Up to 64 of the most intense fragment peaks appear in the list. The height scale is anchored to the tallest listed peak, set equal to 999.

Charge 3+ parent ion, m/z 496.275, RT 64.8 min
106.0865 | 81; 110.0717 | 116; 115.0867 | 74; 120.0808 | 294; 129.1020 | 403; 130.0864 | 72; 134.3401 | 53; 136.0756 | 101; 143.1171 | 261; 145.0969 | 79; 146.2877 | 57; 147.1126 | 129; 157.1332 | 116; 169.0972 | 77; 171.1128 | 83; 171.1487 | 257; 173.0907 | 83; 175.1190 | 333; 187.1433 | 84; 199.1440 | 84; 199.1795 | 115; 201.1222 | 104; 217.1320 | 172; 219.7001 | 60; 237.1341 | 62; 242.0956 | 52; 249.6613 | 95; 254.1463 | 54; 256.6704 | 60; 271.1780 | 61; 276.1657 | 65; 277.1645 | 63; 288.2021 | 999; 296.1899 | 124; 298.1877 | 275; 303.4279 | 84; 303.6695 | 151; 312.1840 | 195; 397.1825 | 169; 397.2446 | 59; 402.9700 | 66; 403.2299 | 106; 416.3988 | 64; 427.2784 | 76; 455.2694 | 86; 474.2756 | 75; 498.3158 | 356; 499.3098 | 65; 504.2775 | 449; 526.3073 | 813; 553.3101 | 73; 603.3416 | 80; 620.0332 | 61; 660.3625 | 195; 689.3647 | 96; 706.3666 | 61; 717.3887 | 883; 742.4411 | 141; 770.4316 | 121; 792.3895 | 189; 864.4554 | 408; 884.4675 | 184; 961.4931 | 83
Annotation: 175.12 = y1+ +R, 288.20 = y2+ +I, 403.23 = y3+ +D, 504.28 = y4+ +T, 603.34 = y5+ +V, 660.36 = y6+ +G, 717.39 = y7+ +G, 864.46 = y8+ +F, 961.49 = y9+ +P, 455.27 = b4+, 526.31 = b5+ +A, 312.18 = b6++ +P, 770.43 = b7+ +F, 884.47 = b9+ +GG, 271.18 = y2-NH3+, 303.67 = b6-NH3++, 427.28 = a4+, 498.32 = a5+, 169.10 = internal AP, 201.12 = internal VT, 120.08 = immonium F
Plausible peptides:
  LRGQAPFGGVTDIR - almost certain
Modified residues: none
Share of listed intensity explained: 57%
Neutral mass: 1485.803 Da

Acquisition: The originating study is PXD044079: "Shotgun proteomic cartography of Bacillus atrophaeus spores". Organism(s): Bacillus atrophaeus ATCC 9372. Sample conditions: strain: ATCC 9372; material: spores; extract: SDS-PAGE single band, trypsin digest. The protein sample was treated with trypsin for digestion. MS instrument: Q Exactive HF.